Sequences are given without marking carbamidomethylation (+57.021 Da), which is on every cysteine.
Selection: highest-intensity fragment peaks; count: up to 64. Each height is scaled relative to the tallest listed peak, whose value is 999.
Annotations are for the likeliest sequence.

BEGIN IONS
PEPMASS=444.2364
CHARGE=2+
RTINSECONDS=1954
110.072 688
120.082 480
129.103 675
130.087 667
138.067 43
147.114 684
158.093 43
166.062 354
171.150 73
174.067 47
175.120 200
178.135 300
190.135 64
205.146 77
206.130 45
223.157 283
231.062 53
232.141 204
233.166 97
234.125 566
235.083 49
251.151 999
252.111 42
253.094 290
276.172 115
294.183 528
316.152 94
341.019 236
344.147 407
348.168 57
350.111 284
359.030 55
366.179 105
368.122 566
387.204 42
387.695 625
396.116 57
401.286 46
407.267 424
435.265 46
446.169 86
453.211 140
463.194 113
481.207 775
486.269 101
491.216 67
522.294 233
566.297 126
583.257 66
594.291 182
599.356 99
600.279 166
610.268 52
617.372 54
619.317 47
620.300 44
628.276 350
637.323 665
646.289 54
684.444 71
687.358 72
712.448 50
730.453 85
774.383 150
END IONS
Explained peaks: 110.072 is imm. H, 120.082 is imm. F, 129.103 is y1-H2O, 130.087 is y1-NH3, 147.114 is y1, 223.157 is a2, 231.062 is internal N(deam)D, 251.151 is b2, 253.094 is internal HN(deam), 276.172 is y2-H2O, 294.183 is y2, 344.147 is internal N(deam)DL, 348.168 is b3-H2O, 366.179 is b3, 368.122 is internal HN(deam)D, 387.695 is y6++, 407.267 is y3, 453.211 is a4, 463.194 is b4-H2O, 481.207 is b4, 491.216 is internal N(deam)DLF, 522.294 is y4, 566.297 is a5, 594.291 is b5, 619.317 is y5-H2O, 620.300 is y5-NH3, 637.323 is y5, 774.383 is y6
Candidate sequences:
* LHN(deam)DLFK (confidence 99%)
PTMs: deamidation on N3
Formula: C41H62N10O12
Backbone bonds with an ion: 6 of 6
Protein: Zinc finger FYVE domain-containing protein 1 (ZFYVE1, Q9HBF4)
Species: Homo sapiens
Observed mass: 886.458 Da
Residues the ladder does not order: none

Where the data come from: Source organism: Homo sapiens. Cleaved with trypsin. Peptides were fragmented with HCD.